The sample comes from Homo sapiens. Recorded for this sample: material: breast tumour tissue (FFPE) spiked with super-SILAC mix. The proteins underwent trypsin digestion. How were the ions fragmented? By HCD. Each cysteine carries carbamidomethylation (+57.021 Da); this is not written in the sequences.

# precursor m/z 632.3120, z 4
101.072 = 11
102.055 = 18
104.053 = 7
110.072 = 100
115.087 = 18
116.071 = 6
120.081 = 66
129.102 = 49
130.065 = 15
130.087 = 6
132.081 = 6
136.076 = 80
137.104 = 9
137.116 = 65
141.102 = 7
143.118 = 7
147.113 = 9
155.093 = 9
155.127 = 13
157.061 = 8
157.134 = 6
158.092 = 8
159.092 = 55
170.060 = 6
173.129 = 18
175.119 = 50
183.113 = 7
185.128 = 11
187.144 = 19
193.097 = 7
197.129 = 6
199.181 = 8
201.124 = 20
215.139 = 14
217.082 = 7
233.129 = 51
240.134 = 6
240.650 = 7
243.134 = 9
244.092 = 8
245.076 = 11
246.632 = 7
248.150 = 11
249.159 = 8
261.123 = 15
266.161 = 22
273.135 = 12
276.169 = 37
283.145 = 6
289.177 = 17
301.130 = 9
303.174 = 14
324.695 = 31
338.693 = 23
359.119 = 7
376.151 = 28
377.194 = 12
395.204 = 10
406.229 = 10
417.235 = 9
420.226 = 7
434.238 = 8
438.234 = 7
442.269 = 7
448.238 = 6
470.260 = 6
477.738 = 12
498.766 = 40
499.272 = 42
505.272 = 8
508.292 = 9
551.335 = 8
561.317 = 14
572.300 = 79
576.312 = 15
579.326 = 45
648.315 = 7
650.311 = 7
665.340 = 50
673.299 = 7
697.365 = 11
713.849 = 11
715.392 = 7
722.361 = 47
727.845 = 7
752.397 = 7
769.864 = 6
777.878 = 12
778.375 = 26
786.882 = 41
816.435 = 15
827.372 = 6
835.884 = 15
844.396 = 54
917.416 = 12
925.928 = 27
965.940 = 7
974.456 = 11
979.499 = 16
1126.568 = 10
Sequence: HKELAPYDENWFYTRAASTAR
Certainty: confident, 99%
Molecular formula: C114H164N32O34
Share of listed intensity explained: 70%
Backbone bonds with an ion: 16 of 20
Source protein: Small ribosomal subunit protein eS19 (RPS19, P39019)
Residues: 42-62
Taxon: Homo sapiens
Neutral mass: 2525.219 Da
Fragment matches: 175.119 [y1]; 434.238 [y4]; 505.272 [y5]; 576.312 [y6]; 417.235 [y8++]; 498.766 [y9++]; 572.300 [y10++]; 665.340 [y11++]; 722.361 [y12++]; 786.882 [y13++]; 844.396 [y14++]; 925.928 [y15++]; 974.456 [y16++]; 266.161 [b2]; 395.204 [b3]; 508.292 [b4]; 579.326 [b5]; 338.693 [b6++]; 420.226 [b7++]; 477.738 [b8++]; 158.092 [y1-NH3]; 715.392 [y7-NH3]; 816.435 [y8-NH3]; 979.499 [y9-NH3]; 1126.568 [y10-NH3]; 713.849 [y12-NH3++]; 777.878 [y13-H2O++]; 778.375 [y13-NH3++]; 835.884 [y14-NH3++]; 917.416 [y15-NH3++]; 965.940 [y16-NH3++]; 248.150 [b2-H2O]; 377.194 [b3-H2O]; 561.317 [b5-H2O]; 551.335 [a5]; 157.134 [internal LA-CO]; 185.128 [internal LA]; 215.139 [internal EL-CO]; 217.082 [internal DE-CO]; 233.129 [internal PY-CO]; 243.134 [internal EL]; 244.092 [internal EN]; 245.076 [internal DE]; 261.123 [internal PY]; 273.135 [internal NW-CO]; 301.130 [internal NW]; 359.119 [internal DEN]; 376.151 [internal PYD]; 442.269 [internal KELA]; 102.055 [immonium E]; 110.072 [immonium H]; 120.081 [immonium F]; 136.076 [immonium Y]; 159.092 [immonium W]; 499.272 [y9++ isotope]